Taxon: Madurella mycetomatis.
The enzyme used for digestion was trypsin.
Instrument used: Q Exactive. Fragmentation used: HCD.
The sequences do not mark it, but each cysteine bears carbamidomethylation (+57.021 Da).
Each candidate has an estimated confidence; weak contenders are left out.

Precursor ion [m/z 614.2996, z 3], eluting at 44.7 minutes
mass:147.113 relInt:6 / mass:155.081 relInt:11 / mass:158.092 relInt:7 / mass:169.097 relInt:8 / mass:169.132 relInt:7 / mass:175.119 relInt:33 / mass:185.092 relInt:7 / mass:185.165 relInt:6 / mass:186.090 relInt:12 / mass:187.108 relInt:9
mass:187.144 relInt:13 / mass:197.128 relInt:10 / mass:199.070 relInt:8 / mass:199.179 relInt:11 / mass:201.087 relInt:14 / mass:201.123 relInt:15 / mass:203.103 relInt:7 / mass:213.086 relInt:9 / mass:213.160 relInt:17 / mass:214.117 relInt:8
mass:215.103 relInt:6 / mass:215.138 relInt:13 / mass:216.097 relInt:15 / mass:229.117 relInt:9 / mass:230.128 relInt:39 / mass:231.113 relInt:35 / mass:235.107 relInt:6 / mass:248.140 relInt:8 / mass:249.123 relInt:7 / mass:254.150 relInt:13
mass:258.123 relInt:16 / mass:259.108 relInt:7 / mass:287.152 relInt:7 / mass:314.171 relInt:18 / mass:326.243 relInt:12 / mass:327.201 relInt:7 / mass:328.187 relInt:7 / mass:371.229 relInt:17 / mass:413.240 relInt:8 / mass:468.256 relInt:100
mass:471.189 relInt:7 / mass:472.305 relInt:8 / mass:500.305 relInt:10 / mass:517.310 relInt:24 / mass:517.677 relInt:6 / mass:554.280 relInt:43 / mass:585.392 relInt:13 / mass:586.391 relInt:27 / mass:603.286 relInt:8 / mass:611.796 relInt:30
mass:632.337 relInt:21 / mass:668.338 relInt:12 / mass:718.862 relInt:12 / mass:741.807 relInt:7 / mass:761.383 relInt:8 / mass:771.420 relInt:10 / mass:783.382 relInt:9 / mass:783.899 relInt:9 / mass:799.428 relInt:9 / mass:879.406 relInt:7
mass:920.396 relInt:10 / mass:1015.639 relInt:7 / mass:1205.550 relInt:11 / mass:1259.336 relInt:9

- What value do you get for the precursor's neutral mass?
  1839.877 Da; that is (m/z − 1.00728) times 3.

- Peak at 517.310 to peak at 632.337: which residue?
  The step is 115.027; aspartate (D) has residue mass 115.027 and matches it.

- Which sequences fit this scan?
  QFETLN(deam)GDFRDTIQR (firm, 99%)

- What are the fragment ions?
  175.119 → y1
517.310 → y4
632.337 → y5
468.256 → y7(2+)
554.280 → y9(2+)
611.796 → y10(2+)
668.338 → y11(2+)
718.862 → y12(2+)
783.382 → y13(2+)
158.092 → y1-NH3
1205.550 → y10-NH3
603.286 → y10-NH3(2+)
258.123 → b2-H2O
259.108 → b2-NH3
248.140 → a2

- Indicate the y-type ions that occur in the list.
  y1, y4, y5, y7, y9, y10, y11, y12 and y13.

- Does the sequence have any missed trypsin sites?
  1 missed: after R10.

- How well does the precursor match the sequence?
  By calculation the m/z is 614.2990, which means an error of +1.0 ppm.

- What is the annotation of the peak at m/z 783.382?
  mz=783.382; ion=y13(2+); description=the last 13 residues (ETLNGDFRDTIQR), charge 2+